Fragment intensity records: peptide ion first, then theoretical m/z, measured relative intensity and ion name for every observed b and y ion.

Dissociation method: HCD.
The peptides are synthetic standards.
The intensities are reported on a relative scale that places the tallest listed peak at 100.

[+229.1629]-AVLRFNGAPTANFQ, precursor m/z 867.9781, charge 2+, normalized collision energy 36
147.076/26 [y1]  294.145/19 [y2]
301.207/15 [b1]  400.276/16 [b2]
513.360/6 [b3]  529.819/14 [b8++]
578.345/10 [b9++]  628.869/24 [b10++]
664.388/37 [b11++]  677.325/7 [y6]
721.409/100 [b12++]  794.943/23 [b13++]
987.594/6 [b7]  1058.631/24 [b8]
1256.731/7 [b10]  1441.811/10 [b12]

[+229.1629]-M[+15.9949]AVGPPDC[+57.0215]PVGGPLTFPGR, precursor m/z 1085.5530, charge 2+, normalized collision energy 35
175.119/20 [y1]  232.140/2 [y2]
329.193/32 [y3]  377.206/20 [b1]
448.243/24 [b2]  476.262/15 [y4]
547.311/22 [b3]  577.309/7 [y5]
604.333/19 [b4]  701.385/2 [b5]
735.364/2 [y14++]  783.890/23 [y15++]
787.446/11 [y7]  844.468/11 [y8]
901.489/23 [y9]  913.465/6 [b7]
1000.557/6 [y10]  1073.496/8 [b8]
1097.610/44 [y11]  1257.641/100 [y12]
1372.668/10 [y13]  1469.721/21 [y14]
1566.773/32 [y15]  1623.795/64 [y16]
1722.863/14 [y17]  1793.900/13 [y18]

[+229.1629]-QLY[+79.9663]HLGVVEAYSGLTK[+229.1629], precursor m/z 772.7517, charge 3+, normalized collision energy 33
358.229/3 [b1]  376.276/57 [y1]
426.204/43 [b4++]  477.323/39 [y2]
482.746/30 [b5++]  511.257/86 [b6++]
560.791/100 [b7++]  590.407/13 [y3]
610.326/56 [b8++]  647.429/50 [y4]
674.847/98 [b9++]  710.365/99 [b10++]
714.343/7 [b3]  734.461/70 [y5]
791.897/17 [b11++]  835.413/7 [b12++]
851.401/13 [b4]  863.924/5 [b13++]
897.524/42 [y6]  964.485/6 [b5]
968.561/26 [y7]  1097.604/28 [y8]
1120.575/5 [b7]  1196.672/12 [y9]
1352.762/5 [y11]

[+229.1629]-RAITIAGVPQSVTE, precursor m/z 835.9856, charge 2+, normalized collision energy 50
148.060/54 [y1]  249.108/49 [y2]
386.271/67 [b1]  456.795/83 [b7++]
457.308/40 [b2]  506.329/9 [b8++]
570.393/13 [b3]  671.440/33 [b4]
784.524/24 [b5]  855.561/31 [b6]
912.583/100 [b7]  1011.651/9 [b8]

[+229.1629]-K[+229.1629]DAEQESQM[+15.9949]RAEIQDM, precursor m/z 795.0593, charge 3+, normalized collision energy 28
265.085/25 [y2]  351.731/100 [b2++]
451.771/50 [b4++]  515.800/25 [b5++]
580.322/50 [b6++]  939.475/25 [b12++]
996.017/25 [b13++]

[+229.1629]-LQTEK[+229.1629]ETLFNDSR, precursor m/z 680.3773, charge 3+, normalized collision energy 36
175.119/10 [y1]  262.151/100 [y2]
343.254/10 [b1]  471.313/7 [b2]
491.221/1 [y4]  529.834/5 [b5++]
572.361/3 [b3]  594.355/11 [b6++]
638.289/2 [y5]  644.879/15 [b7++]
669.864/7 [y9++]  701.421/19 [b8++]
734.386/2 [y10++]  751.373/3 [y6]
774.956/8 [b9++]  784.910/4 [y11++]
831.977/7 [b10++]  848.939/7 [y12++]
852.421/5 [y7]  889.490/61 [b11++]
933.006/11 [b12++]  981.464/3 [y8]

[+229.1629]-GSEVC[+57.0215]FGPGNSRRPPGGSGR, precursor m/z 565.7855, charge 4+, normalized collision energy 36
175.119/21 [y1]  314.164/21 [y7++]
374.224/7 [b2]  432.229/21 [y13+++]
451.236/14 [y14+++]  500.259/14 [y15+++]
503.266/100 [b3]  530.268/14 [y6]
545.274/21 [b13+++]  553.602/7 [y16+++]
586.625/21 [y17+++]  602.335/100 [b4]
627.321/50 [y7]  647.840/14 [y13++]
658.650/7 [y19+++]  676.351/21 [y14++]
696.008/21 [b19+++]  749.885/14 [y15++]
762.365/64 [b5]  817.407/7 [b13++]
909.434/7 [b6]  966.455/21 [b7]

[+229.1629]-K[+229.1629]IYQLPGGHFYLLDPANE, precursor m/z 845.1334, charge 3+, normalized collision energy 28
148.060/2 [y1]  262.103/26 [y2]
333.140/4 [y3]  350.760/1 [b2++]
430.193/82 [y4]  432.291/2 [b3++]
496.321/8 [b4++]  545.220/14 [y5]
552.863/16 [b5++]  587.428/1 [b1]
658.304/2 [y6]  658.411/3 [b8++]
700.512/1 [b2]  726.940/26 [b9++]
771.388/2 [y7]  800.474/23 [b10++]
863.576/1 [b3]  882.006/25 [b11++]
934.452/1 [y8]  938.548/32 [b12++]
991.634/2 [b4]  995.090/25 [b13++]
1052.603/100 [b14++]  1104.718/8 [b5]
1136.648/8 [b16++]

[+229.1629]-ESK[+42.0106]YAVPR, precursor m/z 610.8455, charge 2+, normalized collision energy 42
175.119/53 [y1]  272.172/93 [y2]
359.213/42 [b1]  371.240/13 [y3]
390.210/11 [b4++]  425.729/5 [b5++]
442.277/17 [y4]  446.245/17 [b2]
605.341/18 [y5]  616.350/100 [b3]
775.446/8 [y6]  779.414/76 [b4]
850.451/92 [b5]  862.478/38 [y7]
949.519/25 [b6]

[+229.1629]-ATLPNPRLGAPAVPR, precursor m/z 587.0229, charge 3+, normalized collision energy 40
175.119/53 [y1]  186.124/2 [y3++]
270.169/8 [y5++]  272.172/44 [y2]
301.207/24 [b1]  371.240/6 [y3]
402.255/53 [b2]  442.277/6 [y4]
468.791/2 [y9++]  490.298/16 [b7++]
515.339/100 [b3]  517.317/23 [y10++]
539.330/41 [y5]  546.840/1 [b8++]
574.338/1 [y11++]  575.351/6 [b9++]
610.367/12 [y6]  610.869/44 [b10++]
612.392/4 [b4]  622.865/20 [y12++]
659.396/15 [b11++]  667.389/52 [y7]
679.407/8 [y13++]  694.914/70 [b12++]
726.435/49 [b5]  729.931/15 [y14++]
744.448/18 [b13++]  780.473/55 [y8]
792.975/8 [b14++]  823.488/2 [b6]
1220.731/2 [b10]  1244.722/2 [y12]
1388.821/3 [b12]

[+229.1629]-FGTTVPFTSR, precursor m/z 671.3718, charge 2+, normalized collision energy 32
175.119/44 [y1]  262.151/8 [y2]
363.199/5 [y3]  377.239/32 [b1]
434.260/12 [b2]  535.308/14 [b3]
607.320/33 [y5]  636.355/52 [b4]
706.388/7 [y6]  735.424/100 [b5]
807.436/12 [y7]  908.484/11 [y8]
965.505/48 [y9]  979.545/13 [b7]
1080.593/6 [b8]

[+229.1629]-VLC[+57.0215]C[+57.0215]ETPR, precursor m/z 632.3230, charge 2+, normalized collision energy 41
175.119/60 [y1]  272.172/64 [y2]
329.239/100 [b1]  373.219/41 [y3]
411.665/1 [y6++]  442.323/72 [b2]
502.262/10 [y4]  602.353/66 [b3]
662.293/15 [y5]  762.384/40 [b4]
822.323/30 [y6]  891.427/73 [b5]
935.407/55 [y7]  992.474/18 [b6]

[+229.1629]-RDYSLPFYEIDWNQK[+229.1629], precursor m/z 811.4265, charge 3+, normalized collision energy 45
251.153/14 [b2++]  332.684/4 [b3++]
376.200/19 [b4++]  376.276/100 [y1]
386.271/19 [b1]  432.742/23 [b5++]
481.269/46 [b6++]  501.298/14 [b2]
504.334/27 [y2]  554.803/14 [b7++]
618.377/30 [y3]  636.335/12 [b8++]
664.362/5 [b3]  700.856/5 [b9++]
751.394/23 [b4]  804.457/15 [y4]
864.478/30 [b5]  919.484/9 [y5]
1108.599/17 [b7]  1400.705/6 [b9]

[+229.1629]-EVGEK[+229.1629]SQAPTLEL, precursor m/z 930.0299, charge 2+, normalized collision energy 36
132.102/2 [y1]  261.145/7 [y2]
359.213/65 [b1]  374.229/4 [y3]
458.281/24 [b2]  475.276/1 [y4]
515.303/8 [b3]  544.821/17 [b6++]
572.329/15 [y5]  608.361/4 [y9++]
608.851/95 [b7++]  643.366/4 [y6]
644.369/100 [b8++]  692.895/13 [b9++]
743.419/46 [b10++]  799.961/16 [b11++]
864.483/19 [b12++]  1001.603/6 [b5]
1088.635/5 [b6]  1215.715/2 [y9]
1216.694/15 [b7]  1287.731/11 [b8]
1401.779/2 [y11]  1500.847/1 [y12]